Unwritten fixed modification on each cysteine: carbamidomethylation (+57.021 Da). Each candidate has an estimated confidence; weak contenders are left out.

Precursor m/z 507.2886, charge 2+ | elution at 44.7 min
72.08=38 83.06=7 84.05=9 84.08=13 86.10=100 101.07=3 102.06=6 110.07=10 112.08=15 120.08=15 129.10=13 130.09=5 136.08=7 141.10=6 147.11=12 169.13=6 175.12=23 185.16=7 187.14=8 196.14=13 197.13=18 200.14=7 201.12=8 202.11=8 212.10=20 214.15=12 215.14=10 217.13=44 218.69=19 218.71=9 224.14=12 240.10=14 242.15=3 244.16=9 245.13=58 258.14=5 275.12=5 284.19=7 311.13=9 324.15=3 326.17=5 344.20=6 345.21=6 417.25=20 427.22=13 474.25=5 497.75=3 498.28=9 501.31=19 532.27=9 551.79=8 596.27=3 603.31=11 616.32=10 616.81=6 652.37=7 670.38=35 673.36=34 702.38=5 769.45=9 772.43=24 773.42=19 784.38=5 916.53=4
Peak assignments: y_1 (147.11) | y_2 (244.16) | y_3 (345.21) | y_4 (474.25) | y_6 (670.38) | y_7 (769.45) | y_8 (916.53) | b_2 (245.13) | b_3 (344.20) | y_1-H2O (129.10) | y_1-NH3 (130.09) | y_6-H2O (652.37) | a_2 (217.13) | parent-H2O++ (498.28) | internal PVE (326.17) | internal PVET (427.22) | immonium V (72.08) | immonium E-H2O (84.05) | immonium K-NH3 (84.08) | immonium E (102.06) | immonium F (120.08)
Ranked matches:
1) PFVPVETPK 0.99
PTMs: none
Chemical formula: C49H76N10O13
Precursor mass error: +3.3 ppm
Intensity explained: 37%
Source protein: Muscle LIM protein 1 (Mlp60A, P53777)
Measured neutral mass: 1012.563 Da
Order taken from the database: P4-V5

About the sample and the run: Organism(s): Drosophila melanogaster. Cleaved with trypsin. Spectra from Q Exactive HF, fragmentation method HCD.